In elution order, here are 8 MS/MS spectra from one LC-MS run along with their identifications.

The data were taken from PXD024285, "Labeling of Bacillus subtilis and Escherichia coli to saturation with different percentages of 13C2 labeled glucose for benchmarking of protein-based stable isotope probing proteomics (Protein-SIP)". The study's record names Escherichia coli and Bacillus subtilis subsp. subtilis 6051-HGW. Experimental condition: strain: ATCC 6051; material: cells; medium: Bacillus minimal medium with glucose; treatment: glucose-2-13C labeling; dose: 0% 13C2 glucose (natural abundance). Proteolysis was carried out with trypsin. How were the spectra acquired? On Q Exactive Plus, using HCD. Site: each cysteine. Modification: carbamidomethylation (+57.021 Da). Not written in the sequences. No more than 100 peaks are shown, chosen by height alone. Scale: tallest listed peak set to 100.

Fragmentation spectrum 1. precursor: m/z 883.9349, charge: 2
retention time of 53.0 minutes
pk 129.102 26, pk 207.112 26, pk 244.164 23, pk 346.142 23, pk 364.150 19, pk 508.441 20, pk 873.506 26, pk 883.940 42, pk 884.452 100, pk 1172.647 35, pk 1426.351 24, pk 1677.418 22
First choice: FSEACAEVATVETKPK (90%)
Protein match: Translation initiation factor IF-3 (infC, P55872); Location: 141-156; Neutral mass: 1765.855 Da
Peak identities: 129.102 [y_1-H2O]; 207.112 [a_2]; 244.164 [y_2]; 346.142 [b_3-H2O]; 364.150 [b_3]; 873.506 [y_8]; 883.940 [prec^2]; 1172.647 [y_11]

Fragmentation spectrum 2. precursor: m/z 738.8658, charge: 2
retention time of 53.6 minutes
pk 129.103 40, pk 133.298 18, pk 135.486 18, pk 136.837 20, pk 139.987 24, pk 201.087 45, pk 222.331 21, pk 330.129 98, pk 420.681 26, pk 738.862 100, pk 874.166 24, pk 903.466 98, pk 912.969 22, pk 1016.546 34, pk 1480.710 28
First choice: AEEMIEEGKELAK (90%)
Protein match: Transaldolase (tal, P19669); Location: 64-76; Neutral mass: 1475.717 Da
Peak identities: 129.103 [y_1-H2O]; 201.087 [b_2]; 330.129 [b_3]; 738.862 [prec^2]; 903.466 [y_8]; 1016.546 [y_9]

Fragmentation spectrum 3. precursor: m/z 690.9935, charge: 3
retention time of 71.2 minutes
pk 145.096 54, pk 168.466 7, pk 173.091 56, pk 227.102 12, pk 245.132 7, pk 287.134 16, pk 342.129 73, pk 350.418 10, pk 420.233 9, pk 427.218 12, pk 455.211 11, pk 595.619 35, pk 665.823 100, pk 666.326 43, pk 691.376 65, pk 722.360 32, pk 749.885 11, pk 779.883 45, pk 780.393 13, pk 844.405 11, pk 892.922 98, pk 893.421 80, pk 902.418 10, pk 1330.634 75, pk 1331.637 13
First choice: TANPEDIPEELRNGDCLK (90%)
Protein match: Uncharacterized protein YozI (yozI, O31838); Location: 78-95; Neutral mass: 2069.959 Da
Peak identities: 145.096 [a_2]; 173.091 [b_2]; 227.102 [internal PE]; 287.134 [b_3]; 342.129 [internal PED]; 420.233 [y_3]; 455.211 [internal PEDI]; 595.619 [y_15^3]; 665.823 [y_11^2]; 666.326 [y_11^2 M+1]; 722.360 [y_12^2]; 779.883 [y_13^2]; 844.405 [y_14^2]; 892.922 [y_15^2]; 893.421 [y_15^2 M+1]; 1330.634 [y_11]; 1331.637 [y_11 M+1]

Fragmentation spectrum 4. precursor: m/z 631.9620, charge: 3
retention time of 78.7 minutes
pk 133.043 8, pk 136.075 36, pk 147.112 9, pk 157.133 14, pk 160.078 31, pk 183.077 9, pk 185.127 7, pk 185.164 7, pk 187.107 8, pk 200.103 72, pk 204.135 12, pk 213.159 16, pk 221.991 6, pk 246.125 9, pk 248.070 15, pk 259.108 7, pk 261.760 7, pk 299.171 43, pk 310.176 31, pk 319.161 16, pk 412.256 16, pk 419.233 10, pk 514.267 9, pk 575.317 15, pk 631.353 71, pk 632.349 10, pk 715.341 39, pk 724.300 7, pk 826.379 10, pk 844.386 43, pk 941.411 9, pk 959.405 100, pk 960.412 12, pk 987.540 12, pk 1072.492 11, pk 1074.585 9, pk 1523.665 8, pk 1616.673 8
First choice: AQVLYSCIDESNGFYK (99%)
Protein match: Phosphoserine aminotransferase (serC, P80862); Location: 269-284; Neutral mass: 1892.864 Da
Peak identities: 133.043 [immonium C(cam)]; 136.075 [immonium Y]; 147.112 [y_1]; 183.077 [b_2-NH3]; 185.164 [internal VL-CO]; 200.103 [b_2]; 213.159 [internal VL]; 248.070 [internal SC]; 299.171 [b_3]; 310.176 [y_2]; 412.256 [b_4]; 514.267 [y_4]; 575.317 [b_5]; 715.341 [y_6]; 826.379 [y_7-H2O]; 844.386 [y_7]; 941.411 [y_8-H2O]; 959.405 [y_8]; 960.412 [y_8 M+1]; 1072.492 [y_9]

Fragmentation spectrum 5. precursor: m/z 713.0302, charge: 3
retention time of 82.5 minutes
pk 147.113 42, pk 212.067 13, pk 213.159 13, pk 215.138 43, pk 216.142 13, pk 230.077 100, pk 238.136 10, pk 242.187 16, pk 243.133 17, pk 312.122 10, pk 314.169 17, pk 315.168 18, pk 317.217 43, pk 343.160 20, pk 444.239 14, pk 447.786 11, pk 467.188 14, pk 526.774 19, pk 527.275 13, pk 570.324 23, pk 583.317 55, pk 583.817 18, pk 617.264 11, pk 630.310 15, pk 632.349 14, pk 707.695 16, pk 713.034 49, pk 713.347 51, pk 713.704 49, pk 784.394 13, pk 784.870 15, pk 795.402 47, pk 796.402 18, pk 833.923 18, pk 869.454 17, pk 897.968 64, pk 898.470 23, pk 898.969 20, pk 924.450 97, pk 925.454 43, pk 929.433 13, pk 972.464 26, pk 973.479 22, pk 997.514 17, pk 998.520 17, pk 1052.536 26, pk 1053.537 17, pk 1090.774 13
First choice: DNIKVTDADIKEYWEGLK (99%)
Protein match: Foldase protein PrsA (prsA, P24327); Location: 117-134; Neutral mass: 2136.069 Da
Peak identities: 147.113 [y_1]; 212.067 [b_2-H2O]; 230.077 [b_2]; 242.187 [y_2-H2O]; 315.168 [a_3]; 317.217 [y_3]; 343.160 [b_3]; 526.774 [y_8^2]; 527.275 [y_8^2 M+1]; 570.324 [b_5]; 583.317 [y_9^2]; 583.817 [y_9^2 M+1]; 632.349 [y_5]; 713.034 [prec^3]; 784.394 [y_13^2]; 795.402 [y_6]; 796.402 [y_6 M+1]; 833.923 [y_14^2]; 897.968 [y_15^2]; 898.470 [y_15^2 M+1]; 898.969 [y_15^2 M+2]; 924.450 [y_7]; 925.454 [y_7 M+1]; 972.464 [b_9]; 1052.536 [y_8]; 1053.537 [y_8 M+1]

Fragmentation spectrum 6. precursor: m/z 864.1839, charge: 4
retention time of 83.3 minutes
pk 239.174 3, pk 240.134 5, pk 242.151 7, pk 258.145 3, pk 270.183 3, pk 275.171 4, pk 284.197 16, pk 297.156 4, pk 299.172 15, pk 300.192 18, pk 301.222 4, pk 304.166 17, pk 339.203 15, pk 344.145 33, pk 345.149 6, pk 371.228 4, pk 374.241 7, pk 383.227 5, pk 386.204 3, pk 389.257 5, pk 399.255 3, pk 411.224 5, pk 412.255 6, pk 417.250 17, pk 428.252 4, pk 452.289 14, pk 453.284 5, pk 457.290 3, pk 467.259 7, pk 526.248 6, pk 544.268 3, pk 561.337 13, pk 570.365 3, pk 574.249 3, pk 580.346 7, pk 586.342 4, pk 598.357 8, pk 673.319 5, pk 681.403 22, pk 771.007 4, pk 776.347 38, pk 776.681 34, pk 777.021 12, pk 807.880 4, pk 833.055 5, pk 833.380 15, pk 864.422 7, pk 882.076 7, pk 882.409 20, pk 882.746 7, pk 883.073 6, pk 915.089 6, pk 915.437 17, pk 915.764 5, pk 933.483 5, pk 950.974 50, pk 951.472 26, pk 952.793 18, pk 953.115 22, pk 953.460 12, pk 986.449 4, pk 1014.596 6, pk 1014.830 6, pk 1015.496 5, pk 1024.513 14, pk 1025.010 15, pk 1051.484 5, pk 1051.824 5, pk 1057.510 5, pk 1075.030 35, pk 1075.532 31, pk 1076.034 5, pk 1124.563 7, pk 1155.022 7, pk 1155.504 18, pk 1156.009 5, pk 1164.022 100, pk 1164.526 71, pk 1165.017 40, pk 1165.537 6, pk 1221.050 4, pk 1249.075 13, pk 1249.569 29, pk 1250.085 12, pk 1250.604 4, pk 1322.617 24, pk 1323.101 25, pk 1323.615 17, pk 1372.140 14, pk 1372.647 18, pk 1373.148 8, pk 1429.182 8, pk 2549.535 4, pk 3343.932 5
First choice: LGIQSVIVFGIPEEKDDCGTQAYHDHGIVQK (90%)
Protein match: Delta-aminolevulinic acid dehydratase (hemB, P30950); Location: 71-101; Neutral mass: 3452.706 Da
Peak identities: 242.151 [internal IQ]; 258.145 [y_2-NH3]; 270.183 [internal GIV]; 275.171 [y_2]; 284.197 [b_3]; 299.172 [internal GIQ]; 300.192 [internal SVI]; 304.166 [internal VFG]; 374.241 [y_3]; 386.204 [internal GIQS]; 412.255 [b_4]; 417.250 [internal IVFG]; 428.252 [internal IQSV]; 570.365 [a_6]; 580.346 [b_6-H2O]; 598.357 [b_6]; 681.403 [y_6]; 776.347 [y_20^3]; 776.681 [y_20^3 M+1]; 777.021 [y_20^3 M+2]; 833.055 [y_22^3]; 882.076 [y_23^3]; 882.409 [y_23^3 M+1]; 882.746 [y_23^3 M+2]; 883.073 [y_23^3 M+3]; 915.089 [y_24^3]; 933.483 [y_8]; 952.793 [y_25^3]; 986.449 [y_17^2]; 1014.596 [b_10]; 1014.830 [y_27^3]; 1057.510 [y_28^3]; 1155.022 [y_20-H2O^2]; 1155.504 [y_20-NH3^2]; 1156.009 [y_20-NH3^2 M+1]; 1164.022 [y_20^2]; 1164.526 [y_20^2 M+1]; 1249.075 [y_22^2]; 1249.569 [y_22^2 M+1]; 1322.617 [y_23^2]; 1372.140 [y_24^2]; 1372.647 [y_24^2 M+1]; 1373.148 [y_24^2 M+2]

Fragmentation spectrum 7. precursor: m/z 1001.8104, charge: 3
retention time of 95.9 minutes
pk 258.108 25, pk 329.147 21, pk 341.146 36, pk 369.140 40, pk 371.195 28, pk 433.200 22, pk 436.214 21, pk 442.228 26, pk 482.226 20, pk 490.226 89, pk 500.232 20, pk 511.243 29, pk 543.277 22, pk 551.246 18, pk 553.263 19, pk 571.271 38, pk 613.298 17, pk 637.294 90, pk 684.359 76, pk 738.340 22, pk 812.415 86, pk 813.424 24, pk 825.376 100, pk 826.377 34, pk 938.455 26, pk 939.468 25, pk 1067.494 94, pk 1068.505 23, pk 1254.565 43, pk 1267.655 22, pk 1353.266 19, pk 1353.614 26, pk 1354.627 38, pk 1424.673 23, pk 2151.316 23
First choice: EGAEIALQPENVAEQASAQEISTFGDGNK (90%)
Protein match: Carbamoyl phosphate synthase arginine-specific small chain (carA, P36838); Location: 134-162; Neutral mass: 3002.409 Da
Peak identities: 258.108 [b_3]; 329.147 [internal AEQ]; 341.146 [internal PEN]; 369.140 [b_4-H2O]; 371.195 [internal QEI]; 433.200 [y_4]; 442.228 [internal AQEI]; 482.226 [b_5-H2O]; 490.226 [y_5]; 500.232 [b_5]; 543.277 [a_6]; 553.263 [b_6-H2O]; 571.271 [b_6]; 637.294 [y_6]; 684.359 [b_7]; 738.340 [y_7]; 812.415 [b_8]; 813.424 [b_8 M+1]; 825.376 [y_8]; 826.377 [y_8 M+1]; 938.455 [y_9]; 1067.494 [y_10]; 1068.505 [y_10 M+1]; 1424.673 [y_14]

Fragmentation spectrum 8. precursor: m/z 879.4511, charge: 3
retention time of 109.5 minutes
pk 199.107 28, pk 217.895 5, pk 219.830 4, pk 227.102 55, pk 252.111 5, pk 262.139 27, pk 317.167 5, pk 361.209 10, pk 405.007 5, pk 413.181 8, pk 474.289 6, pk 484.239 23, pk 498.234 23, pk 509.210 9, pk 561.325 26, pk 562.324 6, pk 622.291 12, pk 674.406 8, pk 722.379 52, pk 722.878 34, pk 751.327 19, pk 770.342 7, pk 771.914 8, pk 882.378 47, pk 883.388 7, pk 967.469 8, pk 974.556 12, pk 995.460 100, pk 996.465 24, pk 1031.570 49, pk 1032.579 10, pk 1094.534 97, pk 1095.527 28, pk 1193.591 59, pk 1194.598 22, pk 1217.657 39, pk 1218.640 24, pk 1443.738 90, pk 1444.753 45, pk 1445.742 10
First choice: AGNEHLEMIVVPEWGSNVISLVDK (99%)
Protein match: Aldose 1-epimerase (galM, P39840); Location: 18-41; Neutral mass: 2635.331 Da
Peak identities: 199.107 [internal PE-CO]; 227.102 [internal PE]; 262.139 [y_2]; 361.209 [y_3]; 413.181 [internal PEW]; 474.289 [y_4]; 498.234 [b_9^2]; 509.210 [b_5]; 561.325 [y_5]; 562.324 [y_5 M+1]; 622.291 [b_6]; 674.406 [y_6]; 722.379 [y_13^2]; 722.878 [y_13^2 M+1]; 751.327 [b_7]; 771.914 [y_14^2]; 882.378 [b_8]; 883.388 [b_8 M+1]; 967.469 [a_9]; 974.556 [y_9]; 995.460 [b_9]; 996.465 [b_9 M+1]; 1031.570 [y_10]; 1032.579 [y_10 M+1]; 1094.534 [b_10]; 1193.591 [b_11]; 1194.598 [b_11 M+1]; 1217.657 [y_11]; 1443.738 [y_13]; 1444.753 [y_13 M+1]